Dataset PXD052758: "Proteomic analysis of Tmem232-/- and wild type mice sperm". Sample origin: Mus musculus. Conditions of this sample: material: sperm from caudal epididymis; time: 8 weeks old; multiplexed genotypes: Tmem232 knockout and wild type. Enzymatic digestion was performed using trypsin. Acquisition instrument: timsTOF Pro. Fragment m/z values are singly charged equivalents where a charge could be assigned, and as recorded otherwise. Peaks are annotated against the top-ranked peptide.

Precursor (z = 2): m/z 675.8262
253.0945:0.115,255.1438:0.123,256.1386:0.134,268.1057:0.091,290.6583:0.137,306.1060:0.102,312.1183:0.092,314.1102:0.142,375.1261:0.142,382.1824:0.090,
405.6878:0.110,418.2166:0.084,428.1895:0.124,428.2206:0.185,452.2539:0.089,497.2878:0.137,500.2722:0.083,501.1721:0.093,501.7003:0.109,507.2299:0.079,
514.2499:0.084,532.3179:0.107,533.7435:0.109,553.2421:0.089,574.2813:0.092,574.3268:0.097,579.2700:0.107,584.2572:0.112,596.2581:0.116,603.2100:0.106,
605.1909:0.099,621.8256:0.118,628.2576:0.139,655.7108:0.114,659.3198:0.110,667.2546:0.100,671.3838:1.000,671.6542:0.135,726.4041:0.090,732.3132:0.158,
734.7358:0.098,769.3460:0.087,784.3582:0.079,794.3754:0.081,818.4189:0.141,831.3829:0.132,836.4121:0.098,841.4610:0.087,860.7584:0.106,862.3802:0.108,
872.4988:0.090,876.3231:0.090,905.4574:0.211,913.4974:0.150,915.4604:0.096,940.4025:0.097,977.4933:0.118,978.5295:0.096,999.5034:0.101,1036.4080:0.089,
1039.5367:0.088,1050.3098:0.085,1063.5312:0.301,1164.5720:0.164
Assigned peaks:
574.3268 → y5
671.3838 → y6
818.4189 → y7
905.4574 → y8
1063.5312 → y10
1164.5720 → y11
574.2813 → y11-NH3++
428.1895 → b4-H2O
Sequences that fit:
  WTSASM(+15.99)PWAAVK (very strong)
Mods: oxidation on M6; Formula: C62H91N15O17S; Calculated mass: 1349.6438 Da; Error: -4.4 ppm; Backbone bonds with an ion: 6 of 11; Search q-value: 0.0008; Source protein: Isoaspartyl peptidase/L-asparaginase (Asrgl1, Q8C0M9); Species: Mus musculus; Neutral mass: 1349.638 Da